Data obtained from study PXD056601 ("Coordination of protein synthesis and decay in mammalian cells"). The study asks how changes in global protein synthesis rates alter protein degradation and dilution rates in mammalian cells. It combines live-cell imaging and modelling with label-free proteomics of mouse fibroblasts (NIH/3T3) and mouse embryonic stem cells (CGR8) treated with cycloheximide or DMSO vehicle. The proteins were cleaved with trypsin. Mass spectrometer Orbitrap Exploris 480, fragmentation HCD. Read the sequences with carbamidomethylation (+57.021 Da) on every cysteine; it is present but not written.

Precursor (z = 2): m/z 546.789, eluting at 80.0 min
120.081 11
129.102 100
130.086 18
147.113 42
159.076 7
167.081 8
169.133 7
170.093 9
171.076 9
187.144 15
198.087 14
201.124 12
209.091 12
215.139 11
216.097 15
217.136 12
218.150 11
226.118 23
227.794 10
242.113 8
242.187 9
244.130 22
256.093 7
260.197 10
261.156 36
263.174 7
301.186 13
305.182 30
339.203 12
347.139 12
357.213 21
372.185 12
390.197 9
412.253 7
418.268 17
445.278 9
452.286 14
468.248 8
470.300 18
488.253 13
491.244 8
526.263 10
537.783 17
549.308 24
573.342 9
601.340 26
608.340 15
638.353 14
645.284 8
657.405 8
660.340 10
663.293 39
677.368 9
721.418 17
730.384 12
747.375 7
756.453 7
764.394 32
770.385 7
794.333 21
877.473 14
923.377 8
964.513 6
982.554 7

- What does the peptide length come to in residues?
  Residues: 10.

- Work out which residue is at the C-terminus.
  That is lysine (K).

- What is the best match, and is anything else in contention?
  QSLSQMLSAK (99%)

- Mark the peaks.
  - y1, 147.11
- y2, 218.15
- y3, 305.18
- y4, 418.27
- y5, 549.31
- y6, 677.37
- y7, 764.39
- y8, 877.47
- y9, 964.51
- b2, 216.10
- y1-H2O, 129.10
- y1-NH3, 130.09
- y2-NH3, 201.12
- y6-NH3, 660.34
- y7-NH3, 747.38
- b2-H2O, 198.09
- b5-H2O, 526.26
- b7-H2O, 770.39
- a3, 301.19
- precursor-H2O²⁺, 537.78
- int(SQM), 347.14
Likely interfering peptide: IDKLMIEMDGTENK/3 at m/z 546.27, with y2 261.16, b3 357.21, y3 390.20, b4 470.30, y4 491.24, b5 601.34, y6 663.29, y7 794.33, y8 923.38